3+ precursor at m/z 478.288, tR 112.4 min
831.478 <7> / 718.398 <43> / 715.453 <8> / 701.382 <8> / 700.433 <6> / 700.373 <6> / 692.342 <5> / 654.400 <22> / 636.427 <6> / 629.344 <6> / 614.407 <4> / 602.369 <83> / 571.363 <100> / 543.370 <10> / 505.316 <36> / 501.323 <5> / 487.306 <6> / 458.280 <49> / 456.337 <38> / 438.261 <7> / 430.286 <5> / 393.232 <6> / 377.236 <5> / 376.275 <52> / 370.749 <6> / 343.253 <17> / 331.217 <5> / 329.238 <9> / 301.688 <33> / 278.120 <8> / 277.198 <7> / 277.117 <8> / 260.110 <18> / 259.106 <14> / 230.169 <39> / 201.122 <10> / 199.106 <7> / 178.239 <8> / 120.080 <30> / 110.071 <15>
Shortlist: {"[TMT6plex]-VELM[Oxidation]LPEK[TMT6plex]": "confident"}
Modified residues: a TMT 6/10/11-plex tag on the N-terminus, oxidation on M4 and a TMT 6/10/11-plex tag on K8
Calculated monoisotopic mass: 1431.8413 Da
Share of listed intensity explained: 66%
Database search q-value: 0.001
From protein: Mitochondrial pyruvate carrier (MPC2, A0ABI7WJH7)
Precursor neutral mass: 1431.842 Da
Residues whose order the peaks leave open: none
Peak annotations: 230.169 tag ion, 301.688 y3^2, 329.238 b1, 376.275 y1, 430.286 a2, 458.280 b2, 487.306 y2-H2O, 505.316 y2, 543.370 a3, 571.363 b3, 602.369 y3, 654.400 b4-CH4SO, 715.453 y4, 718.398 b4, 831.478 b5

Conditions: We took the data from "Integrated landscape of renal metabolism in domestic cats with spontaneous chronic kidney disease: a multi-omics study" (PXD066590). Organism of origin: Felis catus. Sample details: material: kidney cortex. The peptides come from proteins digested with trypsin. Instrument = Orbitrap Fusion Lumos.